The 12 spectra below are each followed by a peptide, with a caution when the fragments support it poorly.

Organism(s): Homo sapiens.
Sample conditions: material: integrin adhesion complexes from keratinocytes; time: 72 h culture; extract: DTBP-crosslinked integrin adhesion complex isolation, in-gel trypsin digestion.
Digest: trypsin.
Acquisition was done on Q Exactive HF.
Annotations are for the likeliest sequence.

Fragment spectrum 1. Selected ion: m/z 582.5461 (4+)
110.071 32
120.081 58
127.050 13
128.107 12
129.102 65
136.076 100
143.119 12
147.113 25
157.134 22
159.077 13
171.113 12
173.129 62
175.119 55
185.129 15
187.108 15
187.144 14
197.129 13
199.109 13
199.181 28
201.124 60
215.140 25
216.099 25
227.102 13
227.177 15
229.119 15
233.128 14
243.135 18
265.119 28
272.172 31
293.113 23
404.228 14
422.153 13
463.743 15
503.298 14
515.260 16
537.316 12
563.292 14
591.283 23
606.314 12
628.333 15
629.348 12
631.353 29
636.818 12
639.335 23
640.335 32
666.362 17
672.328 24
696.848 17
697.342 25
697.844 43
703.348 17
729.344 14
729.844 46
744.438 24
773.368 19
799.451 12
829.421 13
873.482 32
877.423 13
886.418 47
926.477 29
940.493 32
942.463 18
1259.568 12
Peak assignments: 175.119 y1 +R, 537.316 y4 +AYK, 666.362 y5 +E, 829.421 y6 +Y, 926.477 y7 +P, 463.743 y7^2, 1259.568 y10 +DMS, 773.368 y13^2 +TGK, 886.418 y15^2 +PE, 591.283 y15^3, 201.124 b2 +IS, 940.493 b9, 877.423 y15-H2O^2, 173.129 a2, 136.076 immonium Y
Candidate: ISILEPETGKDMSPYEAYKR, near certain, 99%
Mass error: +1.6 ppm
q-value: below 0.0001

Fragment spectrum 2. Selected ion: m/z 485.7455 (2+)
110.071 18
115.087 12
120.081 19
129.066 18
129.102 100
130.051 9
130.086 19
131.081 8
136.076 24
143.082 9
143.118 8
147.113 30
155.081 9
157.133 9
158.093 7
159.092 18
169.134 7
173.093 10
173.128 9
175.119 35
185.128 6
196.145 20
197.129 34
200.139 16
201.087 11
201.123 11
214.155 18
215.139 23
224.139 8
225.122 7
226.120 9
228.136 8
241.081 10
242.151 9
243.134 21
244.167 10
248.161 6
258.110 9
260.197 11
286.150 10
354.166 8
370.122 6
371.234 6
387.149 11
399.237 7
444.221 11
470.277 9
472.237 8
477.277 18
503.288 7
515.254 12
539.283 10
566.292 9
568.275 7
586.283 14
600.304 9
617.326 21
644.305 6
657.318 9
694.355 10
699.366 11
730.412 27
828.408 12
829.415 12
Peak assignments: 147.113 y1 +K, 244.167 y2 +P, 129.066 b2 +AG, 258.110 b3 +E, 515.254 b5 +KE, 129.102 y1-H2O, 130.086 y1-NH3
Candidate: AGEKEPDPK, likely, 80%

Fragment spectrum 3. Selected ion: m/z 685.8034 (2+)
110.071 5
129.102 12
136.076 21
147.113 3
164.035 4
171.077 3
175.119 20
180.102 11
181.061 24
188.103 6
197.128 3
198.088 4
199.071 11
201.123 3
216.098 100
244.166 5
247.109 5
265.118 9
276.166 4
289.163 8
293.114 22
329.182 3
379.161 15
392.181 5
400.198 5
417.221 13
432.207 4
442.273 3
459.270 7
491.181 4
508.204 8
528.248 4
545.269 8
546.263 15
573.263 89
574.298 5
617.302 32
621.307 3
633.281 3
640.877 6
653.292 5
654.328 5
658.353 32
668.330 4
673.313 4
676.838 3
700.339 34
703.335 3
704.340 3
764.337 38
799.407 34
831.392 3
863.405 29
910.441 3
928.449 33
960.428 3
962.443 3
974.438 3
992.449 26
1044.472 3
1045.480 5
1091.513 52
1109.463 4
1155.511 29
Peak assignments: 175.119 y1 +R, 289.163 y2 +N, 417.221 y3 +Q, 546.263 y4 +E, 617.302 y5 +A, 764.337 y6 +M(ox), 863.405 y7 +V, 432.207 y7^2, 992.449 y8 +E, 1155.511 y9 +Y, 216.098 b2 +SQ, 379.161 b3 +Y, 508.204 b4 +E, 400.198 y3-NH3, 528.248 y4-H2O, 700.339 y6-CH4SO, 799.407 y7-CH4SO, 928.449 y8-CH4SO, 974.438 y8-H2O, 1091.513 y9-CH4SO, 633.281 y10-H2O^2, 198.088 b2-H2O, 199.071 b2-NH3, 491.181 b4-NH3, 188.103 a2, 265.118 internal-YE-CO, 293.114 internal-YE, 392.181 internal-YEV, 136.076 immonium Y
Candidate: SQYEVM(ox)AEQNR, near certain, 99%
Mass error: -0.7 ppm
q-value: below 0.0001

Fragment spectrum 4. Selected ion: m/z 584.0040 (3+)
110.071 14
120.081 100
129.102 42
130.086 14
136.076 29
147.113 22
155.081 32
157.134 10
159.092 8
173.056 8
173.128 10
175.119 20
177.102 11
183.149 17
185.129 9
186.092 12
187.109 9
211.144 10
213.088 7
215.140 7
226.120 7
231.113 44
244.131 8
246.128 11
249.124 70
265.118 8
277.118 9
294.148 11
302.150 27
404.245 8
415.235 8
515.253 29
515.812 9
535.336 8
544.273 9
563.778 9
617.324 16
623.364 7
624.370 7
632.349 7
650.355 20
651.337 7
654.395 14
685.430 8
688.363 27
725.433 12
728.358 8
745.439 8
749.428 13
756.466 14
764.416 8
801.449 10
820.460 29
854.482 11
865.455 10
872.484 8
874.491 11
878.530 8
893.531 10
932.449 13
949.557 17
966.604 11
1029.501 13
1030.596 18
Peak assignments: 175.119 y1 +R, 617.324 y5, 688.363 y6 +A, 801.449 y7 +L, 872.484 y8 +A, 185.129 b2 +LA, 623.364 b6, 404.245 b8^2 +LA, 878.530 b9 +A, 949.557 b10 +A, 854.482 y8-H2O, 157.134 a2
Candidate: LAGRPQLAAALAEEALR, very likely, 90%
Mass error: +0.3 ppm
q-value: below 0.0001

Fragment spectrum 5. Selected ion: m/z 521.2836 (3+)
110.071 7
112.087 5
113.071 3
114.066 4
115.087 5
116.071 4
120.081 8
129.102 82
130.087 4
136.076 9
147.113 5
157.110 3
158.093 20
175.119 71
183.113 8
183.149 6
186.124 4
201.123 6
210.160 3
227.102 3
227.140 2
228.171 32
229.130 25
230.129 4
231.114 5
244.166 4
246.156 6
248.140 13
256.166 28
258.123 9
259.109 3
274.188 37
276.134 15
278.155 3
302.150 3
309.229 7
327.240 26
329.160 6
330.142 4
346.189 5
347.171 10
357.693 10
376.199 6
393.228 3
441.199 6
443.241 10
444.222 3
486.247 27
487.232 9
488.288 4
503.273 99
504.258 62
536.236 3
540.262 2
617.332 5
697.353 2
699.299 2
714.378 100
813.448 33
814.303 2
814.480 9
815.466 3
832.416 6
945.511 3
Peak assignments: 175.119 y1 +R, 832.416 y7, 945.511 y8 +L, 617.332 b5, 157.110 y1-H2O, 158.093 y1-NH3, 112.087 immonium R-NH3, 120.081 immonium F
Candidate: KFNQVLGDDEKLR, toss-up, 55% or QFANLNREESILK, long shot, 10%

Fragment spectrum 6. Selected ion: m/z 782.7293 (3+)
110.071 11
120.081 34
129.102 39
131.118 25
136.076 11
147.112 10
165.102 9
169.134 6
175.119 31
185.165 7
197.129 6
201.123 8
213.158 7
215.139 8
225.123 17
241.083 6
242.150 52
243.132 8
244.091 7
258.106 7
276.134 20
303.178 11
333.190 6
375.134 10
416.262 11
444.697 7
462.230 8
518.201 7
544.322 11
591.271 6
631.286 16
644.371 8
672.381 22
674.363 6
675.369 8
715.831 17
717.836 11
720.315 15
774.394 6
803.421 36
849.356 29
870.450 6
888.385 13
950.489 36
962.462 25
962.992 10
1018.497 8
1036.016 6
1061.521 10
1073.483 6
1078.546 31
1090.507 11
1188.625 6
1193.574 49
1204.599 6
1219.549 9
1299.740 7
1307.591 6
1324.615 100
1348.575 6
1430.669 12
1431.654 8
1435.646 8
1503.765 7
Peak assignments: 175.119 y1 +R, 303.178 y2 +Q, 416.262 y3 +I, 644.371 y5 +DL, 1188.625 y10, 1503.765 y13 +TDV, 870.450 y15^2 +HV, 1036.016 y18^2 +FPS, 276.134 b2 +FQ, 110.071 immonium H, 120.081 immonium F
Candidate: FQFPSHVTDVSEEAKDLIQR, very likely, 90%
Mass error: +0.4 ppm
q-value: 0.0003

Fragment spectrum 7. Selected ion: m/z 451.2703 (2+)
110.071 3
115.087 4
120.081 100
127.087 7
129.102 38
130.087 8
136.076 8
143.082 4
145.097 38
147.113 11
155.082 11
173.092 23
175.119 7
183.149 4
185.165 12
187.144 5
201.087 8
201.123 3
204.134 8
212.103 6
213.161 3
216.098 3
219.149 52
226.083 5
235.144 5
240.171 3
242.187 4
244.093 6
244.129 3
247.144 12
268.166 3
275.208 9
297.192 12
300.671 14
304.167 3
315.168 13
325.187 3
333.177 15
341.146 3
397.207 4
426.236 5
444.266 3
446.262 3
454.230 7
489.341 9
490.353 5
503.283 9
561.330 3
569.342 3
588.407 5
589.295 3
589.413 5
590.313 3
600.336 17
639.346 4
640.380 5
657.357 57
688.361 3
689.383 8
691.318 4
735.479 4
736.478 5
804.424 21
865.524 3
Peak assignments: 147.113 y1 +K, 590.313 y5, 689.383 y6 +V, 213.161 b2 +LV, 129.102 y1-H2O, 130.087 y1-NH3, 244.129 y2-H2O, 185.165 a2
Candidate: LVVTNLDK, very likely, 90%
Mass error: -2.2 ppm
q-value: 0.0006

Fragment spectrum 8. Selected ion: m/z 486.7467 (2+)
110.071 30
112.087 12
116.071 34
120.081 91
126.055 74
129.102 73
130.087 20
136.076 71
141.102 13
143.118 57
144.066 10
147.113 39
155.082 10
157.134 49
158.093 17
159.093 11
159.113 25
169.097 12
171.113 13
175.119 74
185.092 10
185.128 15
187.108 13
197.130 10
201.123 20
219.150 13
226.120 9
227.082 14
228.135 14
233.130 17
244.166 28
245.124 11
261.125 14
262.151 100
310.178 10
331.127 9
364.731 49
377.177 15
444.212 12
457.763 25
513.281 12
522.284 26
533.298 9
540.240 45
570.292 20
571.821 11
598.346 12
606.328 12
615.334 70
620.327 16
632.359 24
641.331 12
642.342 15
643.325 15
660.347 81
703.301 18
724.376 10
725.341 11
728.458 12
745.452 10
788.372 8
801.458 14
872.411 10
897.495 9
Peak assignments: 147.113 y1 +K, 310.178 y2 +Y, 570.292 y4 +PY, 641.331 y5 +A, 788.372 y6 +M(ox), 185.128 b2 +AL, 129.102 y1-H2O, 130.087 y1-NH3, 157.134 a2, 136.076 immonium Y
Candidate: ALM(ox)APYYK, near certain, 99%
Mass error: +0.2 ppm
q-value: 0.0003

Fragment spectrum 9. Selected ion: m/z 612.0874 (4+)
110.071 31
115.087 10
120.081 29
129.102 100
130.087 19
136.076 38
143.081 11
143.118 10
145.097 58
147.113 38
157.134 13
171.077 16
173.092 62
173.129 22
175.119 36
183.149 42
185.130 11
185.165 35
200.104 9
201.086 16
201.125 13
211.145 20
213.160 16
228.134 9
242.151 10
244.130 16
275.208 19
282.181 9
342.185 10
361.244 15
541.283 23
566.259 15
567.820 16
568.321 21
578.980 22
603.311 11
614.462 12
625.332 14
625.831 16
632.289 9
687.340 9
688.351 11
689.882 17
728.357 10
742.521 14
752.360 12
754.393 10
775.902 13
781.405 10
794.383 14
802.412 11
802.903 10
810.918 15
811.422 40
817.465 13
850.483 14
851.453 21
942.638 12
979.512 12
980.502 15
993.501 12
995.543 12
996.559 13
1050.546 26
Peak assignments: 147.113 y1 +K, 275.208 y2 +K, 614.462 y5 +LLI, 742.521 y6 +Q, 942.638 y8 +TV, 342.185 b3 +MPL, 752.360 b14^2, 129.102 y1-H2O, 130.087 y1-NH3, 110.071 immonium H
Candidate: MPLATSTDHGHNLQTVQLLIKK, very likely, 90%
Mass error: -0.2 ppm
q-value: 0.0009

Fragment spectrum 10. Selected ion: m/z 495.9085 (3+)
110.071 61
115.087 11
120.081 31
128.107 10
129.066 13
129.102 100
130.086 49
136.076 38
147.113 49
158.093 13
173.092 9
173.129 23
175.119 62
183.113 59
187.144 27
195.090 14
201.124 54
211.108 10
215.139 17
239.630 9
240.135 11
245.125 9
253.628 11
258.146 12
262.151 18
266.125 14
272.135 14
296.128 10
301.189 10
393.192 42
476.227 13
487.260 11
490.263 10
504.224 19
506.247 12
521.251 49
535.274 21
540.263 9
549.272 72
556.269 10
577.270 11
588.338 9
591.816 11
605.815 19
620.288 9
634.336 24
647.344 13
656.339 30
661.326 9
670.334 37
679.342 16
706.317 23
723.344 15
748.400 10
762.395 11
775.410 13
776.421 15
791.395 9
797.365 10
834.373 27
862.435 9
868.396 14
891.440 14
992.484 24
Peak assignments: 175.119 y1 +R, 262.151 y2 +S, 393.192 y3 +M, 521.251 y4 +Q, 634.336 y5 +L, 762.395 y6 +Q, 891.440 y7 +E, 992.484 y8 +T, 158.093 y1-NH3, 245.125 y2-NH3, 504.224 y4-NH3, 556.269 y9-H2O^2, 211.108 b2-H2O, 476.227 b5-H2O, 577.270 b6-H2O, 706.317 b7-H2O, 834.373 b8-H2O, 201.124 a2, 266.125 internal-AGH, 110.071 immonium H
Candidate: EVAGHTEQLQMSR, near certain, 99%
Mass error: -0.3 ppm
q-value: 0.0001

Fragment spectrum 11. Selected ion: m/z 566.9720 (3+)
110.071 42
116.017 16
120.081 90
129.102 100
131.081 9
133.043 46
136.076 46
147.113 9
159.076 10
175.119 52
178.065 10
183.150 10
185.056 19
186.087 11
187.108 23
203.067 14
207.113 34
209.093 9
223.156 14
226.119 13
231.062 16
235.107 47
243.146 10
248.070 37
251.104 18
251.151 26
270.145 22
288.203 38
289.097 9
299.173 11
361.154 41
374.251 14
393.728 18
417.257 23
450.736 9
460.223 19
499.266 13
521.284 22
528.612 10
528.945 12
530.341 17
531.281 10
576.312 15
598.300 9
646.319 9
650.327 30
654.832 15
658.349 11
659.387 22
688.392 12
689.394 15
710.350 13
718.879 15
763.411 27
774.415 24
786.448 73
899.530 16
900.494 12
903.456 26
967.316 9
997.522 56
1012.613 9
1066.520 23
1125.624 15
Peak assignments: 147.113 y1 +K, 374.251 y3 +AR, 576.312 y5 +SD, 689.394 y6 +L, 786.448 y7 +P, 393.728 y7^2, 899.530 y8 +L, 1012.613 y9 +L, 231.062 b2 +DD, 129.102 y1-H2O, 203.067 a2
Candidate: DDGTGQLLLPLSDARK, very likely, 90%
Mass error: -0.4 ppm
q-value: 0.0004

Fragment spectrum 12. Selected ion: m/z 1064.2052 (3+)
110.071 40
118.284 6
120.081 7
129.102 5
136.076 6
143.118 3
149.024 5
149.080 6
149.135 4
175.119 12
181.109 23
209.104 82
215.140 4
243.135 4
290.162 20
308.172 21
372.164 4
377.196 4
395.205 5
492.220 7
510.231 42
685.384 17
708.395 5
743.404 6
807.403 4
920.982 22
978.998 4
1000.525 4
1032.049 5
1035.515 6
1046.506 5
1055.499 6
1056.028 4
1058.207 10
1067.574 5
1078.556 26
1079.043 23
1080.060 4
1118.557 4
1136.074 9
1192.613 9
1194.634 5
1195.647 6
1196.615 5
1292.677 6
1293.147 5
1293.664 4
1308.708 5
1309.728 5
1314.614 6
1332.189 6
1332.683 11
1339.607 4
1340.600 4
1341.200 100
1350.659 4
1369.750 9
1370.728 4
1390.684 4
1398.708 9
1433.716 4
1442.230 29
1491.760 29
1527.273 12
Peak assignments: 175.119 y1 +R, 1369.750 y11, 685.384 y11^2, 920.982 y15^2, 1078.556 y18^2 +SLD, 1136.074 y19^2 +D, 1192.613 y20^2 +L, 1292.677 y22^2 +SI, 1341.200 y23^2 +P, 1398.708 y24^2 +D, 1442.230 y25^2 +S, 1491.760 y26^2 +V, 1527.273 y27^2 +A, 209.104 b2 +HA, 308.172 b3 +V, 395.205 b4 +S, 510.231 b5 +D, 807.403 b8 +PSI, 1035.515 b10 +LD, 1350.659 b13 +SLD, 1332.189 y23-H2O^2, 1332.683 y23-NH3^2, 1433.716 y25-NH3^2, 290.162 b3-H2O, 377.196 b4-H2O, 492.220 b5-H2O, 181.109 a2, 1058.207 parent-H2O^3, 110.071 immonium H
Candidate: HAVSDPSILDSLDLNEDEREVLINNINR, very likely, 90%
Mass error: +1.1 ppm
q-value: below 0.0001